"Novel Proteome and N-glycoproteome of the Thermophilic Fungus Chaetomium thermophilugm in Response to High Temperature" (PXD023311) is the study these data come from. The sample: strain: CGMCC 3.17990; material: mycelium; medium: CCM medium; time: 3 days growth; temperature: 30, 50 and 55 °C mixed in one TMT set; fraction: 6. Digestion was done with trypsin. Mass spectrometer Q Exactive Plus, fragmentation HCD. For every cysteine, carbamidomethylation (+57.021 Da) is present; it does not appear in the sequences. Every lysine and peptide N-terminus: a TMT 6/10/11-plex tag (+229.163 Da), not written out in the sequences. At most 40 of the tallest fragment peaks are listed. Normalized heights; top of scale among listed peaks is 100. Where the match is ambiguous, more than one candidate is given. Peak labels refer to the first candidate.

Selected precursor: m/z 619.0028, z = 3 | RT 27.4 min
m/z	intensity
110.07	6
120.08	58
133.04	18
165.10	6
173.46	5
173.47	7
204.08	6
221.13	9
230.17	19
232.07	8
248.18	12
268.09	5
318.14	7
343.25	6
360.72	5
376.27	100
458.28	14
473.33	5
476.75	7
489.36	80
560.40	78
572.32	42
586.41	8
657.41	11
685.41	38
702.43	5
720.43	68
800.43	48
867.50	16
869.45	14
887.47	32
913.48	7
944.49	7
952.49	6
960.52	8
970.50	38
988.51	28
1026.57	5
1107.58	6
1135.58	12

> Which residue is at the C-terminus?
That is lysine (K).

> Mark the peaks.
y1 +K at 376.27, y2 +I at 489.36, y3 +A at 560.40, y4 +C at 720.43, y4++ at 360.72, y5 +F at 867.50, b1 +L at 343.25, b2 +D at 458.28, b3 +N at 572.32, b4 +L at 685.41, b5 +N(deam) at 800.43, b6 +S at 887.47, b7 +T at 988.51, b8 +F at 1135.58, b6-H2O at 869.45, b7-H2O at 970.50, a4 at 657.41, a7 at 960.52, a8 at 1107.58, int CA-CO at 204.08, int CA at 232.07, immonium F at 120.08, immonium C(cam) at 133.04, whole tag at 230.17

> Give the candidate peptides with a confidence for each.
#1 LDNLN(deam)STFCAIK (near certain)

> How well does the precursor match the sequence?
We calculate m/z 619.0060, so the error is -5.2 ppm.